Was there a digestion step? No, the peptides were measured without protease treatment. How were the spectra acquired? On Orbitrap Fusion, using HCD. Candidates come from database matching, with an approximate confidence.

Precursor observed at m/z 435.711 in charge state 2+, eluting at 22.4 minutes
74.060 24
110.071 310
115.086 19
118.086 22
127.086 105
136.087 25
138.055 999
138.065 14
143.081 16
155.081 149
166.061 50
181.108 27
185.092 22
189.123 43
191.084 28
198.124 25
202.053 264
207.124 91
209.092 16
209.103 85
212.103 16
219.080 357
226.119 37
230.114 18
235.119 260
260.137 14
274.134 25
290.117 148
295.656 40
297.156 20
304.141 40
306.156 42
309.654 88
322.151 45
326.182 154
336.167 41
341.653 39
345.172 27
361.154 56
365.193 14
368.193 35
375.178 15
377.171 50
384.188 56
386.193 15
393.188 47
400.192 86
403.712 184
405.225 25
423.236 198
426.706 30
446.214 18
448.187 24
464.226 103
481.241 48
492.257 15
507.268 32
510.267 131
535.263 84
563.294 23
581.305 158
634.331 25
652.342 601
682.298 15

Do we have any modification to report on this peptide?
Yes, as follows: oxidation on M2.

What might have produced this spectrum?
- AM(+15.99)AASPHAV (confidence 0.99)

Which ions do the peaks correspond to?
imm H 110.071, internal AA-CO 115.086, y(1)+ 118.086, internal AA 143.081, b(2)-CH4SO+ 155.081, internal HA-CO 181.108, internal SP 185.092, y(2)+ 189.123, a(2)+ 191.084, internal PH-CO 207.124, internal HA 209.103, internal AAS-H2O 212.103, b(2)+ 219.080, b(3)-CH4SO+ 226.119, internal AAS 230.114, internal PH 235.119, b(3)+ 290.117, b(4)-CH4SO+ 297.156, internal SPH-H2O 304.141, internal PHA 306.156, internal SPH 322.151, y(3)+ 326.182, b(7)++ 341.653, b(4)+ 361.154, y(8)-CH4SO++ 368.193, b(8)++ 377.171, b(5)-CH4SO+ 384.188, internal ASPH 393.188, y(8)++ 400.192, prec-CH4SO++ 403.712, y(4)-H2O+ 405.225, y(4)+ 423.236, prec-H2O++ 426.706, b(5)+ 448.187, b(6)-CH4SO+ 481.241, y(5)-H2O+ 492.257, y(5)+ 510.267, y(6)-H2O+ 563.294, y(6)+ 581.305, y(7)-H2O+ 634.331, y(7)+ 652.342, b(7)+ 682.298